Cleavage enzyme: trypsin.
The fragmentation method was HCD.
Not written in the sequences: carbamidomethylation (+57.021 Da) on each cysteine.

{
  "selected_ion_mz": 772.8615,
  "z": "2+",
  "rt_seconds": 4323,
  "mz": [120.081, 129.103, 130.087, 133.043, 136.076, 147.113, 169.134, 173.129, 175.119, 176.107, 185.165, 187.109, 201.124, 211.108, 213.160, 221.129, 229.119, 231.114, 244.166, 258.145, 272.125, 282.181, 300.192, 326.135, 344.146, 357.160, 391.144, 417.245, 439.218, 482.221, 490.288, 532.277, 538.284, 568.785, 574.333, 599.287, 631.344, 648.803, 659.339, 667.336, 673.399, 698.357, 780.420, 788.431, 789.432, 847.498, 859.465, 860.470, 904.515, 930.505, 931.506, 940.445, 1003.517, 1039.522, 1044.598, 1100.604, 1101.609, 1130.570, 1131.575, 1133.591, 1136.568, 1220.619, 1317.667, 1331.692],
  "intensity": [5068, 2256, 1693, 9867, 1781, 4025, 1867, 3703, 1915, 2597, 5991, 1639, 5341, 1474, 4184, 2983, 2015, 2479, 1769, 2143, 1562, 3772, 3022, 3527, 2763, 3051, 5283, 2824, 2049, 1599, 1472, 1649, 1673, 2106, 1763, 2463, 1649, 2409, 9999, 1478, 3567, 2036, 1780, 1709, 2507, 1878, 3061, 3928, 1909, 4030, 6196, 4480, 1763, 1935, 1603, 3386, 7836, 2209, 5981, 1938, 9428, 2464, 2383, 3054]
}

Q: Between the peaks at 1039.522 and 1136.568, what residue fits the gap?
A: gap=97.046; residue=proline (P); residue mass=97.053

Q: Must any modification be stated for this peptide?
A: No, there is none to report.

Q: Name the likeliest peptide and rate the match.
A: FTCPVCLEVYEK
Probability: 0.99

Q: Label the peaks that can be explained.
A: 120.081 = F immonium, 129.103 = y1-H2O, 130.087 = y1-NH3, 133.043 = C(cam) immonium, 136.076 = Y immonium, 147.113 = y1, 221.129 = a2, 231.114 = b2-H2O, 258.145 = y2-H2O, 357.160 = int(CPV), 391.144 = b3-H2O, 439.218 = y3, 538.284 = y4, 568.785 = y9^2+, 599.287 = int(PVCLE), 648.803 = y10^2+, 667.336 = y5, 698.357 = int(PVCLEV), 780.420 = y6, 940.445 = y7, 1039.522 = y8, 1136.568 = y9